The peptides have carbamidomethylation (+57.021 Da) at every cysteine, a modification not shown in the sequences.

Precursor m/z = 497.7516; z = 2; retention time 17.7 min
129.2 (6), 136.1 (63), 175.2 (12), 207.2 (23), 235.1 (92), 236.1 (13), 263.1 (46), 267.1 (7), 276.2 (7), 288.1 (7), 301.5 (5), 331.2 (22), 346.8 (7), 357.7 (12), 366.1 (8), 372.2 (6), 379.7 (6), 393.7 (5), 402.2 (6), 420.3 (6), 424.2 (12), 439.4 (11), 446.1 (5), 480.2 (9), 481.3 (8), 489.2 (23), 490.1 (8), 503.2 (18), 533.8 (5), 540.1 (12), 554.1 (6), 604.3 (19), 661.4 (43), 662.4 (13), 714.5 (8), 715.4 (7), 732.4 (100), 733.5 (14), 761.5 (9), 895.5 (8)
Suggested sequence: VYAGTGDGVR
Confidence: secure
Calculated mass: 993.4880 Da
Error: +0.7 ppm
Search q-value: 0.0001
Order not fixed by the main ion series: G8-V9
Matched peaks:
ion	m/z
y(8)+	732.4
a(2)+	235.1
Imm-Y	136.1
b(2)+	263.1
y(7)+	661.4
y(3)+	331.2
y(6)+	604.3
y(5)+	503.2
y(8)+ iso1	733.5
y(7)+ iso1	662.4
y(8)-H2O++	357.7
y(1)+	175.2
y(9)-H2O++	439.4
y(8)-H2O+	714.5
y(9)+	895.5
y(4)+	446.1

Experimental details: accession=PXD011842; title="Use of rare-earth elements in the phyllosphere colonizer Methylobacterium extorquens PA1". Material from Methylorubrum extorquens PA1 was analysed. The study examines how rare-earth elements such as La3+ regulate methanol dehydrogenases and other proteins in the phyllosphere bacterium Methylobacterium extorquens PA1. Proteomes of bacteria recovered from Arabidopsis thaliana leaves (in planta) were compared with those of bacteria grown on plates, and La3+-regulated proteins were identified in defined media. Sample conditions: strain: PA1; material: bacterial cells; setting: in planta (Arabidopsis thaliana phyllosphere). enzyme=trypsin. Acquisition: HCD on Orbitrap Fusion. Fragment tolerance: 0.5 m/z.